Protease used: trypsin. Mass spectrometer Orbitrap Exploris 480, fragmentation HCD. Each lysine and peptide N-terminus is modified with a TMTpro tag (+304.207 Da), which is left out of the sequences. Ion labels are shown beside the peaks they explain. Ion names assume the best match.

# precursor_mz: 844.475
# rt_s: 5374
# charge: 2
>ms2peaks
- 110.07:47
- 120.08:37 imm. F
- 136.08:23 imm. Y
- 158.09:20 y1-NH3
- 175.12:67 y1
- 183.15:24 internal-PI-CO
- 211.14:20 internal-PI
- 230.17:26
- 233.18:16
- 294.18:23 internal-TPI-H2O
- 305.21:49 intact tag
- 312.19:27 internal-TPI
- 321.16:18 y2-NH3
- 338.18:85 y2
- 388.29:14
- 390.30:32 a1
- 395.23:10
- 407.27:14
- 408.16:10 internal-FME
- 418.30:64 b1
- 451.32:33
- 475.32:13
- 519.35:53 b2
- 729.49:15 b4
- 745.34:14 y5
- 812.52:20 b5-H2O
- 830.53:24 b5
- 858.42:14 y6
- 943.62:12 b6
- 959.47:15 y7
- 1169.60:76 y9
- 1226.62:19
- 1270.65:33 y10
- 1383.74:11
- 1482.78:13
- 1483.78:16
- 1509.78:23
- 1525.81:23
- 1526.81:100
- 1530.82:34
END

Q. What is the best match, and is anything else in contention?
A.
#1 LTPITIFMEYR (prob. 99%)

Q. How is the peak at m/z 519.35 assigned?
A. The signal at m/z 519.35 corresponds to b2, namely the first 2 residues (LT), charge 1+.

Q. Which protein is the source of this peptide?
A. Integrin alpha-V (Itgav, P43406), residues 582 to 592.